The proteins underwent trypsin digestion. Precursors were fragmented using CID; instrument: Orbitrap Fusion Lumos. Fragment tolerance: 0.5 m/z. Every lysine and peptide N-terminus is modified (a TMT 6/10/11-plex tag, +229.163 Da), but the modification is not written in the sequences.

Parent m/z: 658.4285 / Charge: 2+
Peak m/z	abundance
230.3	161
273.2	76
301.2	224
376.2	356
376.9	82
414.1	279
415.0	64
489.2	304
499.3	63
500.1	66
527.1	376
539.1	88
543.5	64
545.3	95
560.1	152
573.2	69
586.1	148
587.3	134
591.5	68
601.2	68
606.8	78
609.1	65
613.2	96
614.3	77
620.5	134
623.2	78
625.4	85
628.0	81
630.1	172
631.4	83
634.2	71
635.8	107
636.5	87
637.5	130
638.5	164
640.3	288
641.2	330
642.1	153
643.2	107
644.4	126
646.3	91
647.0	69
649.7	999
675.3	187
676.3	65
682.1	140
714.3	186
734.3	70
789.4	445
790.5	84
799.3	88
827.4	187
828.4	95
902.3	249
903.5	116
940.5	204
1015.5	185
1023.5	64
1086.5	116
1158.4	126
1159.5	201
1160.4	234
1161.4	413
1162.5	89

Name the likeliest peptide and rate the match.
1) ALLNWLK, 0.99

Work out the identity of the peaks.
273.2 [a1], 301.2 [b1], 376.2 [y1], 414.1 [b2], 415.0 [b2 13C], 489.2 [y2], 499.3 [a3], 527.1 [b3], 623.2 [b4-H2O], 641.2 [b4], 642.1 [b4 13C], 649.7 [p-H2O 2+], 675.3 [y3], 676.3 [y3 13C], 789.4 [y4], 790.5 [y4 13C], 799.3 [a5], 827.4 [b5], 828.4 [b5 13C], 902.3 [y5], 903.5 [y5 13C], 940.5 [b6], 1015.5 [y6]

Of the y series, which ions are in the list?
y1, y2, y3, y4, y5 and y6.

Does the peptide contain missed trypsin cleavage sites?
There are none.

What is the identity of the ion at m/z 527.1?
The ion observed at m/z 527.1 is b3. It represents the first 3 residues (ALL), charge 1+.

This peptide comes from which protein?
Phosphatidylinositol 4,5-bisphosphate 3-kinase catalytic subunit beta isoform (PIK3CB, P42338), residues 880 to 886; number of other genes with the same peptide: 1.